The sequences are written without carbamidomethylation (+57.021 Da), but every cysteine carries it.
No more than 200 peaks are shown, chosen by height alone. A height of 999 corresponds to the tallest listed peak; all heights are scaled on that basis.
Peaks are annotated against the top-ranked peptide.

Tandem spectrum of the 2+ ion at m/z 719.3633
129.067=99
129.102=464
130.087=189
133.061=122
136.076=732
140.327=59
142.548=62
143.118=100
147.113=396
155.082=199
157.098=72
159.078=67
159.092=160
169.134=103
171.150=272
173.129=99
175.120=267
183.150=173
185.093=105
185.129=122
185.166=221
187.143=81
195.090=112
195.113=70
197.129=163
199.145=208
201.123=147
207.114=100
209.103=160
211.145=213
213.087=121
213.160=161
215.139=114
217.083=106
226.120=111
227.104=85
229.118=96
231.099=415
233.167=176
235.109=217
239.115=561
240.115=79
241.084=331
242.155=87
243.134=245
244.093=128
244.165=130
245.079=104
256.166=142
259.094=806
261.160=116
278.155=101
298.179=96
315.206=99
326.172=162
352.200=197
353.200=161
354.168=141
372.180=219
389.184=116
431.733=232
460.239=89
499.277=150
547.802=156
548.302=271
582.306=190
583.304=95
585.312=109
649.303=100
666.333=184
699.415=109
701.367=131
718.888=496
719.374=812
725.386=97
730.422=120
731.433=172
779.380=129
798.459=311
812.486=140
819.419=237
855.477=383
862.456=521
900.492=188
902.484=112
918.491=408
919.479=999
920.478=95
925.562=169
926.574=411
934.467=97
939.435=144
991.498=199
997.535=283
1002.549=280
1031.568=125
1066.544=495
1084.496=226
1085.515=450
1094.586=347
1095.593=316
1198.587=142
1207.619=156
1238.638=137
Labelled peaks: 147.113 y1 +K; 278.155 y2 +M; 666.333 y5 +M[+15.9949]QI; 862.456 y7 +PV; 431.733 y7^2; 919.479 y8 +G; 460.239 y8^2; 1066.544 y9 +F; 259.094 b2 +EE; 372.180 b3 +I; 129.102 y1-H2O; 130.087 y1-NH3; 649.303 y5-NH3; 798.459 y7-CH4SO; 855.477 y8-CH4SO; 1002.549 y9-CH4SO; 241.084 b2-H2O; 354.168 b3-H2O; 231.099 a2; 389.184 int. M[+15.9949]QI; 585.312 int. PVM[+15.9949]QI; 920.478 y8 isotope
Call: EEIFGPVM[+15.9949]QIMK [fairly confident]
PTMs: oxidation on M8 | Calculated mass: 1436.7044 Da | Backbone bonds with an ion: 7 of 11 | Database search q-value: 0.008 | Precursor neutral mass: 1436.712 Da

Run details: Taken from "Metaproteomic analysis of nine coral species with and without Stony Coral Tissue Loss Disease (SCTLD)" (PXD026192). Experimental condition: organism: Diploria labyrinthiformis; material: coral nubbin (tissue with skeleton). Protein digestion was performed with trypsin. Data were collected on Orbitrap Fusion Lumos.